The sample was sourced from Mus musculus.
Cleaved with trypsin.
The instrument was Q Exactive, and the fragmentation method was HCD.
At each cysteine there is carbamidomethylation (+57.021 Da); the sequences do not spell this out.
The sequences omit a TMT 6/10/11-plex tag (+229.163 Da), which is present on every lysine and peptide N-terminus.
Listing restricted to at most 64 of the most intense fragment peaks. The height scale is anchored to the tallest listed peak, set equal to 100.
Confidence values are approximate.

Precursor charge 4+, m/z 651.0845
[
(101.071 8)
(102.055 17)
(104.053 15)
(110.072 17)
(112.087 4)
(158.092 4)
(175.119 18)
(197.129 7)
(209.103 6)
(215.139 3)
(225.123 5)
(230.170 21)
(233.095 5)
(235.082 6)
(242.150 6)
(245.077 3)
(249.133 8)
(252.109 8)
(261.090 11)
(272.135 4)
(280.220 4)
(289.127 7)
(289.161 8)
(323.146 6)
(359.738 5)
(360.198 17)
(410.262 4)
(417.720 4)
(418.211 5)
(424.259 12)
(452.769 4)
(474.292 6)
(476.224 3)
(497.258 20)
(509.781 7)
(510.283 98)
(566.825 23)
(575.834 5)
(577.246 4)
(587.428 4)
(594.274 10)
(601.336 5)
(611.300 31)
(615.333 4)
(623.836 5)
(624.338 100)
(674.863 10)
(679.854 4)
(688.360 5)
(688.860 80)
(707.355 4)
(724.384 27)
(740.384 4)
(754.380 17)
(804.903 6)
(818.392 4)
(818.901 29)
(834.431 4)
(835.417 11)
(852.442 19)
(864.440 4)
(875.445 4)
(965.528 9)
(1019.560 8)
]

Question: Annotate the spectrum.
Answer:
175.119,y1
289.161,y2
360.198,y3
497.258,y4
249.133,y4(2+)
611.300,y5
724.384,y6
852.442,y7
965.528,y8
587.428,b1
359.738,b2(2+)
424.259,b3(2+)
452.769,b4(2+)
1019.560,b5
510.283,b5(2+)
566.825,b6(2+)
624.338,b7(2+)
688.860,b8(2+)
754.380,b9(2+)
818.901,b10(2+)
875.445,b11(2+)
158.092,y1-NH3
272.135,y2-NH3
594.274,y5-NH3
707.355,y6-NH3
835.417,y7-NH3
418.211,y7-NH3(2+)
615.333,b7-H2O(2+)
679.854,b8-H2O(2+)
209.103,HA internal
233.095,ME-CO internal
242.150,IQ internal
245.077,N[+0.9840]E internal
252.109,NH internal
261.090,ME internal
323.146,NHA internal
101.071,imm(Q)
102.055,imm(E)
104.053,imm(M)
110.072,imm(H)
112.087,imm(R-NH3)
230.170,whole tag

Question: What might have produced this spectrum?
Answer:
#1 KMEGDLN[+0.9840]EMEIQLNHANR (confidence 98%)